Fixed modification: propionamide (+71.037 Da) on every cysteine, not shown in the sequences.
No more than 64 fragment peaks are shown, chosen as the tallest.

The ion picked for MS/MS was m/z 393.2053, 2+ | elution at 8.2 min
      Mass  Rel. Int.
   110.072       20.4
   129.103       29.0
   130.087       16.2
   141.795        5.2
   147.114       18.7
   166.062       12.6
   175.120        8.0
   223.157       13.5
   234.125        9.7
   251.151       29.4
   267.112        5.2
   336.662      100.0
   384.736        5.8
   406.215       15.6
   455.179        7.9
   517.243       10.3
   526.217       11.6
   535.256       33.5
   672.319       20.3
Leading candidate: LHEMGAK (confidence 0.95)
Elemental formula: C33H56N10O10S | Calculated mass: 784.3902 Da | Matched intensity: 84% | Protein match: Endonuclease MutS2 (mutS2, A0A1M6F579) | Protein positions: 491-497 | Measured neutral mass: 784.396 Da
Assigned peaks: immonium H (110.072), y1-H2O+ (129.103), y1-NH3+ (130.087), y1+ (147.114), a2+ (223.157), b2+ (251.151), int. HE (267.112), y6++ (336.662), y4+ (406.215), y5-H2O+ (517.243), y5+ (535.256), y6+ (672.319)

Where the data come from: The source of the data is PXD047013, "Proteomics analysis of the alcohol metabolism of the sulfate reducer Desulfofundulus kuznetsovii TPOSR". Sample organism: Desulfofundulus sp. TPOSR. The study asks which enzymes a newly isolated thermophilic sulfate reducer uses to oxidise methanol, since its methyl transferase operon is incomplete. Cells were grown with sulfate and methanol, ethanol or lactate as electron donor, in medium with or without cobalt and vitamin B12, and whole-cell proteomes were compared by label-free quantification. Recorded for this sample: strain: TPOSR (DSM 110707); genome: GCF_011393055.1; material: cells; treatment: lactate (20 mM) as electron donor; time: mid-exponential phase. For digestion, trypsin was used. Measured on Orbitrap Exploris 480 (HCD).